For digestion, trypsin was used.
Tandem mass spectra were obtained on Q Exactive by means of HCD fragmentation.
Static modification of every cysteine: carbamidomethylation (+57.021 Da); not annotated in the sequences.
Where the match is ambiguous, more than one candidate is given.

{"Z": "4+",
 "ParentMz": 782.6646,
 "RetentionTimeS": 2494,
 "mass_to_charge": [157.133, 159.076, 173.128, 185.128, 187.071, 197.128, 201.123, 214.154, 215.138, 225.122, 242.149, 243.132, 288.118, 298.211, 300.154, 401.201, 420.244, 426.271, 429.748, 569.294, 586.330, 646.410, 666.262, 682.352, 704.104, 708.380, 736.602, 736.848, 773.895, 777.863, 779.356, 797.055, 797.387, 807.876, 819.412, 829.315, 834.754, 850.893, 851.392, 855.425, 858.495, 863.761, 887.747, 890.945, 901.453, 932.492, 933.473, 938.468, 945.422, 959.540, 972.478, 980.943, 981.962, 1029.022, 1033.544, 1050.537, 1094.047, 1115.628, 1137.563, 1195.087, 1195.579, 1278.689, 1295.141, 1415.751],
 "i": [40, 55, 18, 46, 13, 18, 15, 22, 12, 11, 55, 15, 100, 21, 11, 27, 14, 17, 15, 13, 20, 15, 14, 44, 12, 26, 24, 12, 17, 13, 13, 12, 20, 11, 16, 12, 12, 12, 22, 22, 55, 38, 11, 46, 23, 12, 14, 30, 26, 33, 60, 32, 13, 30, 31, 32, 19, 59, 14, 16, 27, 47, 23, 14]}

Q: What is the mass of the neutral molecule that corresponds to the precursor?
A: Neutral mass = 4 × (m/z − 1.00728) = 3126.629 Da.

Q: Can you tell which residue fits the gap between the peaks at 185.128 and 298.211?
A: The gap comes to 113.083. The residue that fits is leucine or isoleucine (L/I), residue mass 113.084.

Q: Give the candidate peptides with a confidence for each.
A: ALIQISLDSSPHEELPNHLTLHPFQYK - very strong

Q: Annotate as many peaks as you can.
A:
b2 185.128
y5 682.352
a2 157.133
y22+++ 863.761
y17++ 1050.537
y8 1033.544
y20++ M+1 1195.579
y22++ 1295.141
y23+++ 901.453
b3 298.211
y20+++ M+1 797.387
y18++ 1094.047
b4 426.271
y6 819.412
y20++ 1195.087
y15++ 933.473
y19++ 1137.563
y21+++ 834.754
y20+++ 797.055
y7 932.492

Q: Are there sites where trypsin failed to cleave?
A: None present.

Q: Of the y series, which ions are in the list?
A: y5, y6, y7, y8, y15, y17, y18, y19, y20, y21, y22 and y23.